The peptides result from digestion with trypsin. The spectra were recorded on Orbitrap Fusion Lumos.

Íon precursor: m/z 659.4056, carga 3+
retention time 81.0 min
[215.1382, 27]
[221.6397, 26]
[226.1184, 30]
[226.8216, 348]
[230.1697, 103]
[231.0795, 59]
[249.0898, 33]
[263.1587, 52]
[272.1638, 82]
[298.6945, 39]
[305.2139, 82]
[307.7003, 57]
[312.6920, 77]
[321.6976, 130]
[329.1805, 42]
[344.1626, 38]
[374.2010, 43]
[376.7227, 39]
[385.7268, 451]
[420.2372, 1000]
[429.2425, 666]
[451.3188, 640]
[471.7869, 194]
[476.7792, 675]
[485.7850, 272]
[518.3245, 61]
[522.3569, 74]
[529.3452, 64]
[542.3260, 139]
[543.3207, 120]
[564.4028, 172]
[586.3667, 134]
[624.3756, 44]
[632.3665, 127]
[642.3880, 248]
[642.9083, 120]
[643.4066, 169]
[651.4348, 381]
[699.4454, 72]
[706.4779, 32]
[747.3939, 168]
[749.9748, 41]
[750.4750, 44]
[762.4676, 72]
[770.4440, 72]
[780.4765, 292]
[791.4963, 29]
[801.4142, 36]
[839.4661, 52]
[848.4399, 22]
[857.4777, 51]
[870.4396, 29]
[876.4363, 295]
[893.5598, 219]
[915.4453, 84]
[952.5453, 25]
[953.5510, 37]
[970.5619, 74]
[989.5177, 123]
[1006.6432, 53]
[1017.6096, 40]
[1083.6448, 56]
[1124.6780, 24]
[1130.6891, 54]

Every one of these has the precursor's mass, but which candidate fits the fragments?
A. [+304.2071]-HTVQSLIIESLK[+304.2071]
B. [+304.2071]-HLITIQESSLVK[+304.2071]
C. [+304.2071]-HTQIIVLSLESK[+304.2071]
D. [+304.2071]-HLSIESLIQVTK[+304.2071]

A, i.e. [+304.2071]-HTVQSLIIESLK[+304.2071]. For the b and y ions, the match counts are 19 for A, 2 for B, 5 for C and 5 for D.

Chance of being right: 99%
What each peak is: 221.6397 is b(1)^2+, 263.1587 is b(2)-18^2+, 272.1638 is b(2)^2+, 305.2139 is intact tag, 312.6920 is b(3)-18^2+, 321.6976 is b(3)^2+, 329.1805 is int(TVQ), 376.7227 is b(4)-18^2+, 385.7268 is b(4)^2+, 420.2372 is b(5)-18^2+, 429.2425 is b(5)^2+, 451.3188 is y(1), 476.7792 is b(6)-18^2+, 485.7850 is b(6)^2+, 542.3260 is b(7)^2+, 543.3207 is b(2), 564.4028 is y(2), 624.3756 is b(3)-18, 642.3880 is b(3), 651.4348 is y(3), 762.4676 is y(4)-18, 770.4440 is b(4), 780.4765 is y(4), 839.4661 is b(5)-18, 857.4777 is b(5), 893.5598 is y(5), 952.5453 is b(6)-18, 970.5619 is b(6), 1006.6432 is y(6), 1083.6448 is b(7)
Probably co-isolated: [+304.2071]-NVNDELM[+15.9949]TLLNSSK[+304.2071]K[+304.2071], charge 4, m/z 659.38; its peaks: 518.3245 is b(2), 632.3665 is b(3), 747.3939 is b(4), 876.4363 is b(5), 989.5177 is b(6)